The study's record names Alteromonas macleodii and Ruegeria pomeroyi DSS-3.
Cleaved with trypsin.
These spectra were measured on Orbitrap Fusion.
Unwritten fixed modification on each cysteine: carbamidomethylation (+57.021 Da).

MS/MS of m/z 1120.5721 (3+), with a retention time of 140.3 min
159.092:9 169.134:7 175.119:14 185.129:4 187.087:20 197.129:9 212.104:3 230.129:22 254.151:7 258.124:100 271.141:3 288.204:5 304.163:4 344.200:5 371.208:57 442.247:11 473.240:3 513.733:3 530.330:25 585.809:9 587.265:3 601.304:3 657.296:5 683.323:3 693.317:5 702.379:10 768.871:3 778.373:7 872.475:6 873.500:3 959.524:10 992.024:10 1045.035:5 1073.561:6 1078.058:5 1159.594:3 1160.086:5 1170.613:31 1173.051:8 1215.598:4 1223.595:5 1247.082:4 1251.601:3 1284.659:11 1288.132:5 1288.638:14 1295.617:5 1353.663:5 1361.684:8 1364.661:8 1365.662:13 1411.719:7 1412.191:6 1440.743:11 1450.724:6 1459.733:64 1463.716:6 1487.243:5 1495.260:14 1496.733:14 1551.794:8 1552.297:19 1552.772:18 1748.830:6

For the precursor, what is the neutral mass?
The calculation (m/z − 1.00728) × 3 returns 3358.694 Da.

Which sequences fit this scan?
AWLAPVFEQYGDRMAALGVNPNSGLGDLLER
Conf.: 90%
Lower-ranked matches: none found

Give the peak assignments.
175.12 -> y1, 304.16 -> y2, 530.33 -> y4, 702.38 -> y6, 872.48 -> y8, 959.52 -> y9, 1073.56 -> y10, 1170.61 -> y11, 585.81 -> y11++, 1284.66 -> y12, 1440.74 -> y14, 992.02 -> y19++, 1078.06 -> y21++, 1159.59 -> y22++, 1223.60 -> y23++, 1288.13 -> y24++, 1361.68 -> y25++, 1459.73 -> y27++, 1495.26 -> y28++, 1551.79 -> y29++, 258.12 -> b2, 371.21 -> b3, 442.25 -> b4, 1450.72 -> y27-H2O++, 1463.72 -> b28-NH3++, 230.13 -> a2, 169.13 -> internal-PV-CO, 185.13 -> internal-LA, 197.13 -> internal-PV, 212.10 -> internal-NP, 271.14 -> internal-GVN, 344.20 -> internal-PVF, 473.24 -> internal-PVFE, 159.09 -> Imm-W, 1160.09 -> y22++ isotope, 1288.64 -> y24++ isotope, 1552.30 -> y29++ isotope

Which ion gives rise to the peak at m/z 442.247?
m/z 442.247 is b4: the first 4 residues (AWLA), charge 1+.

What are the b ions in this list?
b2, b3 and b4.